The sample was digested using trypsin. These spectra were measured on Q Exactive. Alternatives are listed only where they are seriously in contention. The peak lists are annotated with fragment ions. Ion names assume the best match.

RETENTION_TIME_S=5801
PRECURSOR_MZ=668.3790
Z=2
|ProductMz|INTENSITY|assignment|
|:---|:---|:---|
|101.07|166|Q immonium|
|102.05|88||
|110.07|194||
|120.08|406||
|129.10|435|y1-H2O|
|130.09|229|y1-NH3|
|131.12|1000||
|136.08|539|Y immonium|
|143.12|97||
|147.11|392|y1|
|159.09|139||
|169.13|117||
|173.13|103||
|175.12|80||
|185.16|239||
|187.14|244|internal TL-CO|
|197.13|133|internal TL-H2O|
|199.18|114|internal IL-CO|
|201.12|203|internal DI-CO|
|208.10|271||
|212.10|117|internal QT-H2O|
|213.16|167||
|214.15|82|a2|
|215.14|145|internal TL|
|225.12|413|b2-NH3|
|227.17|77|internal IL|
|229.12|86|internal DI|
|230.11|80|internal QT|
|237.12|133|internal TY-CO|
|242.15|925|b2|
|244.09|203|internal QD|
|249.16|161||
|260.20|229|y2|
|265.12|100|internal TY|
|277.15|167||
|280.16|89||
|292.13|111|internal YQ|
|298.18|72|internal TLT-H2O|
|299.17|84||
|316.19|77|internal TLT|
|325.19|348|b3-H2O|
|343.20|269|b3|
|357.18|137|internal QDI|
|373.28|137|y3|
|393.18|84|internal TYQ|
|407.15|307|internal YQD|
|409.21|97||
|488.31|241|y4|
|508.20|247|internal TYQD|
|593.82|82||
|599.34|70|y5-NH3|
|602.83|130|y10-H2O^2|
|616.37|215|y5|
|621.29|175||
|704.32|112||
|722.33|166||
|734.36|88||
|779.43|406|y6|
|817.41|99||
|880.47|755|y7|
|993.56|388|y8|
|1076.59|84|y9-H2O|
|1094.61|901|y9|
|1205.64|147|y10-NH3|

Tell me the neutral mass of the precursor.
(m/z − 1.00728) × 2 = 1334.743 Da.

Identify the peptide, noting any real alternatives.
LQTLTYQDILK - secure, 99%

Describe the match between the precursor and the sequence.
Taking 668.3796 as the calculated m/z, the error equals -0.8 ppm.

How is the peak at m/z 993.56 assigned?
m/z: 993.56 | Ion: y8 | Description: the last 8 residues (LTYQDILK), charge 1+

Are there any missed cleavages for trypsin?
None were missed.

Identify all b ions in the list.
b2 and b3.